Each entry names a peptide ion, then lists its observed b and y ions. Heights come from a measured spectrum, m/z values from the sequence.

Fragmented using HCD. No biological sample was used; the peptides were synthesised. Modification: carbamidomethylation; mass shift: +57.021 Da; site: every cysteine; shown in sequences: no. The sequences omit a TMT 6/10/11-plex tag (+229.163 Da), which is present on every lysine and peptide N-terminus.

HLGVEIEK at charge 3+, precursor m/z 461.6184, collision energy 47
184.118: 5.0 <b1(2+)>; 240.660: 7.0 <b2(2+)>; 269.171: 21.0 <b3(2+)>; 367.229: 100.0 <b1>; 376.276: 36.0 <y1>; 480.313: 22.0 <b2>; 505.318: 36.0 <y2>; 537.335: 52.0 <b3>; 618.402: 9.0 <y3>; 636.403: 8.0 <b4>;
747.445: 3.0 <y4>; 765.446: 4.0 <b5>

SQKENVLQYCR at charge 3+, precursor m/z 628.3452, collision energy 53
175.119: 100.0 <y1>; 317.202: 44.0 <b1>; 335.150: 15.0 <y2>; 401.763: 18.0 <b3(2+)>; 445.261: 26.0 <b2>; 466.284: 33.0 <b4(2+)>; 498.213: 8.0 <y3>; 523.306: 70.0 <b5(2+)>; 572.840: 6.0 <b6(2+)>; 626.271: 6.0 <y4>;
629.382: 3.0 <b7(2+)>; 739.356: 6.0 <y5>; 838.424: 3.0 <y6>; 931.561: 1.0 <b4>; 952.467: 4.0 <y7>; 1045.604: 2.0 <b5>

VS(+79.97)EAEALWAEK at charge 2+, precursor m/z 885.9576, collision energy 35
329.239: 67.0 <b1>; 376.276: 100.0 <y1>; 496.237: 9.0 <b2>; 505.318: 44.0 <y2>; 576.355: 62.0 <y3>; 625.280: 8.0 <b3>; 696.317: 10.0 <b4>; 762.435: 56.0 <y4>; 825.359: 15.0 <b5>; 875.519: 21.0 <y5>;
896.396: 11.0 <b6>; 946.556: 23.0 <y6>; 1009.480: 9.0 <b7>; 1075.599: 12.0 <y7>; 1146.636: 13.0 <y8>; 1275.678: 9.0 <y9>

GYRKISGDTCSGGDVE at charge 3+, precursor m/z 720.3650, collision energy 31
148.060: 39.1 <y1>; 247.129: 26.1 <y2>; 668.393: 69.6 <b8(2+)>; 798.932: 4.3 <b10(2+)>; 842.448: 4.3 <b11(2+)>; 870.959: 8.7 <b12(2+)>; 899.470: 8.7 <b13(2+)>; 956.983: 100.0 <b14(2+)>; 1006.517: 13.0 <b15(2+)>

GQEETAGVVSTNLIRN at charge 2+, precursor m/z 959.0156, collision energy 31
287.192: 25.0 <b1>; 415.250: 25.0 <b2>; 544.293: 50.0 <b3>; 673.335: 50.0 <b4>; 774.383: 25.0 <b5>; 817.453: 25.0 <y7>; 845.420: 25.0 <b6>; 892.989: 100.0 <b15(2+)>; 916.521: 25.0 <y8>; 1001.510: 50.0 <b8>;
1072.611: 25.0 <y10>; 1100.578: 25.0 <b9>

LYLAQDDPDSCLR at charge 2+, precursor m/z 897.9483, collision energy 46
175.119: 60.0 <y1>; 288.203: 13.0 <y2>; 343.254: 100.0 <b1>; 448.234: 5.0 <y3>; 506.318: 65.0 <b2>; 535.266: 76.0 <y4>; 619.402: 25.0 <b3>; 650.293: 3.0 <y5>; 690.439: 9.0 <b4>; 747.345: 40.0 <y6>;
818.497: 2.0 <b5>; 862.372: 1.0 <y7>; 933.524: 2.0 <b6>; 1048.551: 3.0 <b7>

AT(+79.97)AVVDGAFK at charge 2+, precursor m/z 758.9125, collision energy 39
301.207: 42.0 <b1>; 376.276: 68.0 <y1>; 482.221: 9.0 <b2>; 523.344: 34.0 <y2>; 553.258: 5.0 <b3>; 594.381: 10.0 <y3>; 651.403: 100.0 <y4>; 751.395: 3.0 <b5>; 766.430: 28.0 <y5>; 865.498: 31.0 <y6>;
964.567: 11.0 <y7>; 1035.604: 22.0 <y8>

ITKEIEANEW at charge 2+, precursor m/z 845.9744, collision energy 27
205.097: 1.0 <y1>; 343.254: 6.0 <b1>; 444.302: 1.0 <b2>; 519.220: 1.0 <y4>; 522.347: 7.0 <b5(2+)>; 586.868: 27.0 <b6(2+)>; 622.387: 16.0 <b7(2+)>; 679.408: 29.0 <b8(2+)>; 743.930: 100.0 <b9(2+)>; 930.602: 4.0 <b4>;
1043.687: 5.0 <b5>; 1172.729: 7.0 <b6>; 1243.766: 4.0 <b7>; 1247.647: 2.0 <y8>; 1348.695: 8.0 <y9>; 1357.809: 4.0 <b8>; 1486.852: 2.0 <b9>